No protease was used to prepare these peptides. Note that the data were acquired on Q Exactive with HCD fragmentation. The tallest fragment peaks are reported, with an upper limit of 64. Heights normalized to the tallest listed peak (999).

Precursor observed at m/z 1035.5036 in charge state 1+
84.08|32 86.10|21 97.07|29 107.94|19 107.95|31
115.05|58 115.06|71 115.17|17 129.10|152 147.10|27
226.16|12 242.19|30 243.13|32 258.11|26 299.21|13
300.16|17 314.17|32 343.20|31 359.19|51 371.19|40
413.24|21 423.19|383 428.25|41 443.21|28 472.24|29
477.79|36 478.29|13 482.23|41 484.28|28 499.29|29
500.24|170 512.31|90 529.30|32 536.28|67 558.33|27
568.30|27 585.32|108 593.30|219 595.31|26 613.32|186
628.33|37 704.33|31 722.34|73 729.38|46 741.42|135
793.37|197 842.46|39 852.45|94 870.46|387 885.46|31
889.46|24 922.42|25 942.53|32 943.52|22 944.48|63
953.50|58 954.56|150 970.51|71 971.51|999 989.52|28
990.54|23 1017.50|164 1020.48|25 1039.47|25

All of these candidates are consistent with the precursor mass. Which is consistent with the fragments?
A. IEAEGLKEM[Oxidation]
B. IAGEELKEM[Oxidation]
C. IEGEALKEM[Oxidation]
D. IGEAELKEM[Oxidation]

Candidate A. b and y ions matched in the spectrum: 13 for A, 8 for B, 10 for C and 9 for D.

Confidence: high, 99%
Explained peaks: y3 423.19, y4 536.28, y5 593.30, y6 722.34, y7 793.37, y8 922.42, b2 243.13, b3 314.17, b4 443.21, b5 500.24, b6 613.32, b7 741.42, b8 870.46, y3-CH4SO 359.19, y5-CH4SO 529.30, y6-H2O 704.33, y7-CH4SO 729.38, b5-H2O 482.23, b6-H2O 595.31, b8-H2O 852.45, a5 472.24, a6 585.32, a8 842.46, parent-CH4SO 971.51, parent-H2O 1017.50, internal-LK 242.19, internal-AEG 258.11, internal-GLK 299.21, internal-AEGL 371.19, internal-EGLK 428.25, immonium K-NH3 84.08, immonium L/I 86.10